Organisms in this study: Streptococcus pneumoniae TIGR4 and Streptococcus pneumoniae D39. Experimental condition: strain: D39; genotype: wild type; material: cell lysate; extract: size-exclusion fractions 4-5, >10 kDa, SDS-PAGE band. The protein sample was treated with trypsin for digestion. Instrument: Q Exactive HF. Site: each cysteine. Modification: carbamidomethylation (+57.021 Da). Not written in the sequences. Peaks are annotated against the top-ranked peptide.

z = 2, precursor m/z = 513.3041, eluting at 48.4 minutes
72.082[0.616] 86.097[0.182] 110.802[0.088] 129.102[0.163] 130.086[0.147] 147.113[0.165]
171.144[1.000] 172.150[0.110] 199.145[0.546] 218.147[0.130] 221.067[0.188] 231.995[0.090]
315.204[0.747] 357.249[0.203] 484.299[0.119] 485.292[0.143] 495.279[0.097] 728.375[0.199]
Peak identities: V immonium = 72.082; L/I immonium = 86.097; y1-H2O = 129.102; y1-NH3 = 130.086; y1 = 147.113; b2 = 199.145; y2 = 218.147; y3 = 315.204
Best candidate: VVVAGDGLPAK, 90%
Formula: C46H80N12O14
Precursor mass error: +1.9 ppm
Taxon: Streptococcus pneumoniae
Neutral mass: 1024.594 Da
Order taken from the database: V3-L8